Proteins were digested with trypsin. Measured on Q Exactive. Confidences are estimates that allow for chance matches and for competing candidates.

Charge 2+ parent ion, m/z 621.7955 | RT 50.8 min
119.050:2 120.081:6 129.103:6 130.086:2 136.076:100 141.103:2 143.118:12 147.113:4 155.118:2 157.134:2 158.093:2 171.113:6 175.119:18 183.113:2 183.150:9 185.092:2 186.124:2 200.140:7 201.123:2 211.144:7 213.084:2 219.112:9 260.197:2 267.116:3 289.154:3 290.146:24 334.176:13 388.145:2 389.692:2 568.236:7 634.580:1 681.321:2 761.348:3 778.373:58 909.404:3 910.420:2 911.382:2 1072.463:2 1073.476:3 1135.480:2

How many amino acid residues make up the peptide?
Peptide length = 10 residues.

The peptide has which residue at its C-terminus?
The residue is arginine (R).

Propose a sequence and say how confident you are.
GLYMPLYDDR, probability 0.99

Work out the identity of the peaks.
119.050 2 n/a
120.081 6 n/a
129.103 6 n/a
130.086 2 n/a
136.076 100 imm(Y)
141.103 2 n/a
143.118 12 a2
147.113 4 n/a
155.118 2 n/a
157.134 2 n/a
158.093 2 y1-NH3
171.113 6 b2
175.119 18 y1
183.113 2 n/a
183.150 9 internal PL-CO
185.092 2 n/a
186.124 2 n/a
200.140 7 n/a
201.123 2 n/a
211.144 7 internal PL
213.084 2 n/a
219.112 9 n/a
260.197 2 n/a
267.116 3 n/a
289.154 3 n/a
290.146 24 y2
334.176 13 b3
388.145 2 y3-NH3
389.692 2 y6 2+
568.236 7 y4
634.580 1 n/a
681.321 2 y5
761.348 3 y6-NH3
778.373 58 y6
909.404 3 n/a
910.420 2 n/a
911.382 2 n/a
1072.463 2 n/a
1073.476 3 n/a
1135.480 2 n/a

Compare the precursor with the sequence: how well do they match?
The computed m/z is 621.7948; the error is therefore +1.1 ppm.

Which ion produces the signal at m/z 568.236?
m/z 568.236, ion y4, the last 4 residues (YDDR), charge 1+.